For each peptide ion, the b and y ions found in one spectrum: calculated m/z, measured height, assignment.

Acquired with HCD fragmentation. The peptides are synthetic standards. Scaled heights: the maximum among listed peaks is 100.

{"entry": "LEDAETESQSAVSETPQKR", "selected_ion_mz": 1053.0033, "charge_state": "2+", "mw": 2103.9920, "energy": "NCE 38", "peak_list": [[175.12,41,"y1"],[243.13,27,"b2"],[303.21,10,"y2"],[358.16,61,"b3"],[429.20,19,"b4"],[528.33,84,"y4"],[558.24,11,"b5"],[629.37,64,"y5"],[659.29,8,"b6"],[758.42,17,"y6"],[788.33,6,"b7"],[845.45,100,"y7"],[874.43,4,"y16++"],[875.36,2,"b8"],[944.52,56,"y8"],[1015.55,51,"y9"],[1102.59,87,"y10"],[1230.64,27,"y11"],[1317.68,67,"y12"],[1446.72,21,"y13"],[1547.77,23,"y14"],[1676.81,3,"y15"]]}

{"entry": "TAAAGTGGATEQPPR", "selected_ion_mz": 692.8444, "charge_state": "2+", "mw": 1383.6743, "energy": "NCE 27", "peak_list": [[173.09,36,"b2"],[244.13,65,"b3"],[272.17,31,"y2"],[315.17,34,"b4"],[369.22,100,"y3"],[497.28,16,"y4"],[535.76,13,"y11++"],[571.28,18,"y12++"],[587.28,17,"b8"],[606.80,22,"y13++"],[727.37,39,"y6"],[855.43,33,"y8"],[912.45,94,"y9"],[1013.50,45,"y10"],[1070.52,93,"y11"],[1141.56,34,"y12"]]}

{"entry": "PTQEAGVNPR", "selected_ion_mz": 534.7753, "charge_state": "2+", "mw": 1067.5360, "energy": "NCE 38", "peak_list": [[175.12,38,"y1"],[199.11,25,"b2"],[272.17,36,"y2"],[386.21,19,"y3"],[485.28,12,"y4"],[542.30,44,"y5"],[613.34,76,"y6"],[742.38,100,"y7"],[870.44,65,"y8"],[971.49,67,"y9"]]}

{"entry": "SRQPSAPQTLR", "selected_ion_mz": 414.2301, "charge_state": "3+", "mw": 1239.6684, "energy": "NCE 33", "peak_list": [[175.12,26,"y1"],[244.14,7,"b2"],[278.65,9,"b5++"],[288.20,4,"y2"],[307.68,94,"y5++"],[314.16,7,"b6++"],[372.20,38,"b3"],[389.25,40,"y3"],[517.31,49,"y4"],[556.28,32,"b5"],[614.36,100,"y5"],[627.32,58,"b6"],[685.40,10,"y6"],[772.43,3,"y7"]]}

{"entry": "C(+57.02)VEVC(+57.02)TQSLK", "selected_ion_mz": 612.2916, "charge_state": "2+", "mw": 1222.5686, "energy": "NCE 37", "peak_list": [[147.11,35,"y1"],[260.11,96,"b2"],[260.20,19,"y2"],[347.23,47,"y3"],[389.15,82,"b3"],[475.29,20,"y4"],[576.34,40,"y5"],[736.37,85,"y6"],[835.43,58,"y7"],[964.48,100,"y8"],[1063.55,13,"y9"]]}

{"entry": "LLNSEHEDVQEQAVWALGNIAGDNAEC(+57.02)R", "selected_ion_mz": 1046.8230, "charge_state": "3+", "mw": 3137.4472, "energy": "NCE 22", "peak_list": [[175.12,5,"y1"],[227.18,1,"b2"],[335.15,17,"y2"],[341.22,1,"b3"],[464.19,13,"y3"],[503.22,1,"y9++"],[535.23,8,"y4"],[557.29,1,"b5"],[560.25,1,"y10++"],[583.28,1,"b10++"],[588.76,2,"y11++"],[645.30,9,"y12++"],[647.80,3,"b11++"],[649.27,14,"y5"],[680.82,7,"y13++"],[694.35,1,"b6"],[711.83,17,"b12++"],[747.35,62,"b13++"],[764.30,12,"y6"],[773.86,19,"y14++"],[796.88,44,"b14++"],[821.32,74,"y7"],[858.91,1,"y16++"],[889.92,40,"b15++"],[892.36,100,"y8"],[922.94,1,"y17++"],[925.44,70,"b16++"],[938.42,2,"b8"],[981.98,22,"b17++"],[987.46,1,"y18++"],[1005.44,14,"y9"],[1010.49,13,"b18++"],[1037.49,7,"b9"],[1067.51,13,"b19++"],[1119.48,22,"y10"],[1124.06,52,"b20++"],[1159.57,15,"b21++"],[1165.55,6,"b10"],[1176.51,62,"y11"],[1188.08,1,"b22++"],[1245.60,1,"b23++"],[1289.59,20,"y12"],[1291.59,3,"y23++"],[1294.59,5,"b11"],[1338.14,3,"b25++"],[1360.63,14,"y13"],[1402.66,1,"b26++"],[1422.65,5,"b12"],[1493.69,6,"b13"],[1546.71,11,"y14"],[1592.76,16,"b14"],[1645.78,1,"y15"],[1778.83,4,"b15"],[1849.87,2,"b16"],[1962.96,1,"b17"]]}

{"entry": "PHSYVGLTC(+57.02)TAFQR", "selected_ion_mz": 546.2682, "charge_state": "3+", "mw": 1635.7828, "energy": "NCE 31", "peak_list": [[175.12,21,"y1"],[235.12,37,"b2"],[303.18,11,"y2"],[322.15,4,"b3"],[377.70,2,"b7++"],[391.68,11,"y6++"],[428.22,15,"b8++"],[442.21,7,"y7++"],[450.25,57,"y3"],[485.21,13,"b4"],[508.24,3,"b9++"],[521.28,70,"y4"],[584.28,16,"b5"],[622.33,100,"y5"],[641.30,63,"b6"],[754.39,53,"b7"],[782.36,71,"y6"],[855.44,11,"b8"],[883.41,31,"y7"]]}

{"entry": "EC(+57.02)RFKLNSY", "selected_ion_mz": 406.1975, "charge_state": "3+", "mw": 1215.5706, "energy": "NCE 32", "peak_list": [[182.08,100,"y1"],[269.11,16,"y2"],[290.08,3,"b2"],[361.18,2,"b5++"],[386.21,2,"y6++"],[417.72,10,"b6++"],[446.18,16,"b3"],[474.74,5,"b7++"],[496.24,4,"y4"],[518.26,4,"b8++"],[544.27,2,"y8++"],[593.25,34,"b4"],[624.34,2,"y5"],[721.35,13,"b5"],[834.43,5,"b6"]]}

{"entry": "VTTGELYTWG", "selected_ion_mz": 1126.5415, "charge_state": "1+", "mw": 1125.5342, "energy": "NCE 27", "peak_list": [[201.12,10,"b2"],[262.12,48,"y2"],[359.19,10,"b4"],[363.17,25,"y3"],[488.24,72,"b5"],[526.23,20,"y4"],[601.32,100,"b6"],[639.31,9,"y5"],[764.38,65,"b7"],[865.43,52,"b8"],[926.43,5,"y8"],[1051.51,18,"b9"]]}

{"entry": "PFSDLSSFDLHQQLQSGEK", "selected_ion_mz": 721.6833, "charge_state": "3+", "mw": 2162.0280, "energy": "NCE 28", "peak_list": [[147.11,17,"y1"],[245.13,38,"b2"],[332.16,19,"b3"],[333.18,4,"y3"],[420.21,13,"y4"],[447.19,19,"b4"],[527.77,15,"y9++"],[548.27,8,"y5"],[560.27,8,"b5"],[584.31,25,"y10++"],[623.79,3,"b11++"],[641.82,3,"y11++"],[661.35,9,"y6"],[751.85,3,"b13++"],[758.87,15,"y13++"],[789.41,10,"y7"],[802.39,38,"y14++"],[858.93,22,"y15++"],[917.47,38,"y8"],[959.96,100,"y17++"],[996.43,11,"b9"],[1033.49,46,"y18++"],[1054.53,11,"y9"],[1167.61,3,"y10"]]}

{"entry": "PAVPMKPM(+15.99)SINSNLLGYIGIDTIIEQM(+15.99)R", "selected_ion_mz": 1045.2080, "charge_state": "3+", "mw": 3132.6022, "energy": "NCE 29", "peak_list": [[169.10,89,"b2"],[175.12,18,"y1"],[268.17,92,"b3"],[322.15,10,"y2"],[365.22,7,"b4"],[450.21,15,"y3"],[496.26,12,"b5"],[579.26,25,"y4"],[624.35,11,"b6"],[635.32,6,"b12++"],[692.34,61,"y5"],[692.34,61,"b13++"],[748.88,38,"b14++"],[805.42,26,"y6"],[805.43,26,"b15++"],[833.94,13,"b16++"],[906.47,31,"y7"],[915.47,23,"b17++"],[1021.50,47,"y8"],[1068.56,10,"b10"],[1114.58,7,"b21++"],[1134.58,17,"y9"],[1191.60,100,"y10"],[1304.69,35,"y11"],[1342.71,10,"b25++"],[1383.68,7,"b13"],[1467.75,8,"y12"],[1524.77,30,"y13"],[1609.84,8,"b15"],[1637.86,7,"y14"]]}

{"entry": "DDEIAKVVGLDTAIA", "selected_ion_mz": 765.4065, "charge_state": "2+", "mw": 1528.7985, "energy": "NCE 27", "peak_list": [[203.14,79,"y2"],[520.78,20,"b10++"],[544.22,25,"b5"],[578.30,20,"b11++"],[628.82,83,"b12++"],[672.32,9,"b6"],[720.88,12,"b14++"],[771.39,35,"b7"],[870.46,49,"b8"],[927.48,13,"b9"],[1040.56,41,"b10"],[1155.59,27,"b11"],[1256.64,17,"b12"],[1327.67,100,"b13"]]}

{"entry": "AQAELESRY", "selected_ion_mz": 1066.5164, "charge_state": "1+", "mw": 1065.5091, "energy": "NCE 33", "peak_list": [[200.10,32,"b2"],[271.14,23,"b3"],[338.18,12,"y2"],[400.18,52,"b4"],[425.21,100,"y3"],[513.27,19,"b5"],[554.26,7,"y4"],[642.31,16,"b6"],[667.34,56,"y5"],[729.34,6,"b7"],[796.38,11,"y6"],[867.42,11,"y7"],[885.44,37,"b8"]]}

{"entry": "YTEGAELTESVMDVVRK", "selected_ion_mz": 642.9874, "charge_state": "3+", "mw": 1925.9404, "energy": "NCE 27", "peak_list": [[147.11,3,"y1"],[265.12,32,"b2"],[303.21,4,"y2"],[374.21,5,"y6++"],[402.28,3,"y3"],[451.18,1,"b4"],[467.26,2,"y8++"],[501.35,8,"y4"],[522.22,2,"b5"],[531.78,2,"y9++"],[582.31,11,"y10++"],[616.38,10,"y5"],[638.85,16,"y11++"],[703.37,17,"y12++"],[738.89,9,"y13++"],[747.42,19,"y6"],[764.35,2,"b7"],[767.40,62,"y14++"],[831.92,100,"y15++"],[846.49,6,"y7"],[882.45,48,"y16++"],[933.52,18,"y8"],[1062.56,11,"y9"],[1163.61,16,"y10"],[1276.69,4,"y11"],[1405.74,2,"y12"]]}